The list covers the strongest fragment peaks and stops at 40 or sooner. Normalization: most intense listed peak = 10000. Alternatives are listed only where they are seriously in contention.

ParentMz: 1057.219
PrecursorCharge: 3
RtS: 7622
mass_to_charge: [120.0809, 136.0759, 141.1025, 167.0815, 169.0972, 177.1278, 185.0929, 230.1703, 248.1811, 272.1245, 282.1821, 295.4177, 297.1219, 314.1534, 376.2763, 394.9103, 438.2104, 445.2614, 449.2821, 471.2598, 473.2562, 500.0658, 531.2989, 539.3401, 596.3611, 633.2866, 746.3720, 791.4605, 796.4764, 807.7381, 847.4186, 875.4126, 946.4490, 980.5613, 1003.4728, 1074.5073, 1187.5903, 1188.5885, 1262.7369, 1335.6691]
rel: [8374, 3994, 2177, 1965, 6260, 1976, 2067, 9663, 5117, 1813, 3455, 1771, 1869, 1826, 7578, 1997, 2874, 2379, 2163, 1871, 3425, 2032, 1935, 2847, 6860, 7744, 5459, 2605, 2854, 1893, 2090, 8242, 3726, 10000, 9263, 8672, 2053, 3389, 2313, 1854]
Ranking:
* (+229.16)-NEC(+57.02)LEAGALFQDPSFPALPSSLGYK(+229.16) | 0.99
Modifications: a TMT 6/10/11-plex tag on the N-terminus, carbamidomethylation on C3 and a TMT 6/10/11-plex tag on K25; Molecular formula: C138[13C]8H223N31[15N]2O43S; Cleavages seen: 13 of 24; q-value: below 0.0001; Precursor neutral mass: 3168.635 Da; Order not shown by the fragments: N1-E2, F10-L18, P19-S20, S21-L22
Peak annotations:
| m/z | ion |
|---|---|
| 120.0809 | immonium F |
| 136.0759 | immonium Y |
| 141.1025 | int PA-CO |
| 167.0815 | int PS-H2O |
| 169.0972 | int PA |
| 185.0929 | int PS |
| 230.1703 | cleaved tag |
| 272.1245 | int PSS |
| 282.1821 | int PAL |
| 376.2763 | y(1)+ |
| 445.2614 | a(2)+ |
| 473.2562 | b(2)+ |
| 539.3401 | y(2)+ |
| 596.3611 | y(3)+ |
| 633.2866 | b(3)+ |
| 746.3720 | b(4)+ |
| 796.4764 | y(5)+ |
| 847.4186 | a(5)+ |
| 875.4126 | b(5)+ |
| 946.4490 | b(6)+ |
| 980.5613 | y(7)+ |
| 1003.4728 | b(7)+ |
| 1074.5073 | b(8)+ |
| 1187.5903 | b(9)+ |

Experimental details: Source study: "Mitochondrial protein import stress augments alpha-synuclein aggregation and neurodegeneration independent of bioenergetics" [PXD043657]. The sample comes from Mus musculus. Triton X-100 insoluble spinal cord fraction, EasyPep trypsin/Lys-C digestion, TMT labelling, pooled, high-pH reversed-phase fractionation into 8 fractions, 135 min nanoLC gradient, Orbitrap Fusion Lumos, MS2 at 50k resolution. The sample: material: spinal cord, Triton X-100 insoluble fraction; extract: 0.5% Triton X-100 insoluble fraction. Digestion protease: trypsin. The instrument in this experiment was Orbitrap Fusion Lumos.